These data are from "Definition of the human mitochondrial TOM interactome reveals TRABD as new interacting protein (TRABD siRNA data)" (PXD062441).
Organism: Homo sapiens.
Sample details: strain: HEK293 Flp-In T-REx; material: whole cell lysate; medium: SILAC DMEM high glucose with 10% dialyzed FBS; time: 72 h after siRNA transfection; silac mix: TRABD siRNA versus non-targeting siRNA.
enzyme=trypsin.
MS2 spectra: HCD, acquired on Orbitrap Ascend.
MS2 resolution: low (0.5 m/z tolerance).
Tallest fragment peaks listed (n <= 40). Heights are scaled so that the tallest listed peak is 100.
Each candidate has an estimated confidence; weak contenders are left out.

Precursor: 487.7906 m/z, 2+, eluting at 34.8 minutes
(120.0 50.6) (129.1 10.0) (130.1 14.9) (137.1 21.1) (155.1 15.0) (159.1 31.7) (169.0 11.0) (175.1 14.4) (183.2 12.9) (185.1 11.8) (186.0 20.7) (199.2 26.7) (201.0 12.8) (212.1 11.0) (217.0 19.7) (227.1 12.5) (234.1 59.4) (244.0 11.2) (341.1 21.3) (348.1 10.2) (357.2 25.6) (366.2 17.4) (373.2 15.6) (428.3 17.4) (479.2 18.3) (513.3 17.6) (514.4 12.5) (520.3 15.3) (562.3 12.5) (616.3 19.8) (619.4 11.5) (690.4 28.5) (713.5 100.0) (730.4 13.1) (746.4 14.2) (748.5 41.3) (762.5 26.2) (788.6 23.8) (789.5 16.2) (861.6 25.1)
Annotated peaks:
- 748.5: y(6)
- 199.2: a(2)
- 861.6: y(7)
- 137.1: y(1)-18
- 520.3: y(4)
- 155.1: y(1)
- 730.4: y(6)-18
- 227.1: b(2)
- 619.4: y(5)
Proposed peptides:
1. ILEVHIDK(+8.01), probability 0.99
Modified residues: a heavy SILAC label on K8 | Molecular formula: C38[13C]6H75N9[15N]2O13 | Theoretical neutral mass: 973.5688 Da | Precursor error: -2.2 ppm | Bonds covered: 5 of 7 | Protein match: DnaJ homolog subfamily A member 1 (DNAJA1, P31689) | Species: Homo sapiens | Observed mass: 973.567 Da | Order not shown by the fragments: H5-D7